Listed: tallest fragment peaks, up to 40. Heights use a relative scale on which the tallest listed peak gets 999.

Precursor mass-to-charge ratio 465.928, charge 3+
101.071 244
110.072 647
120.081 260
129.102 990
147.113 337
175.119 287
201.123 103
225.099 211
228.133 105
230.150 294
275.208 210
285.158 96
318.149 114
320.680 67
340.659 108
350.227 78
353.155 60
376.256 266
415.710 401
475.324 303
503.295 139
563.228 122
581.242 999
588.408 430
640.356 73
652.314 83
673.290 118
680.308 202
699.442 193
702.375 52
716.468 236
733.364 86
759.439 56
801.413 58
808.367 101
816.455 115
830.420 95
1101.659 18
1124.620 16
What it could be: {"HSAGGGNVQIVTKK": "very high, 99%"}
Calculated mass: 1394.7630 Da
Intensity explained: 75%
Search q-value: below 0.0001
Protein's organism: Mus musculus
Identified fragments: 147.113 y1 +K; 275.208 y2 +K; 376.256 y3 +T; 475.324 y4 +V; 588.408 y5 +I; 716.468 y6 +Q; 225.099 b2 +HS; 353.155 b4 +AG; 581.242 b7 +GGN; 680.308 b8 +V; 340.659 b8(2+); 808.367 b9 +Q; 129.102 y1-H2O; 699.442 y6-NH3; 350.227 y6-NH3(2+); 563.228 b7-H2O; 652.314 a8; 201.123 int(VT); 228.133 int(VQ); 230.150 int(TK); 101.071 Q immonium; 110.072 H immonium

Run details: Taxonomy: Mus musculus. Sample conditions: material: nuclear extract; extract: GFP-trap immunoprecipitate. enzyme=trypsin. Recorded with HCD fragmentation (instrument: Q Exactive HF-X).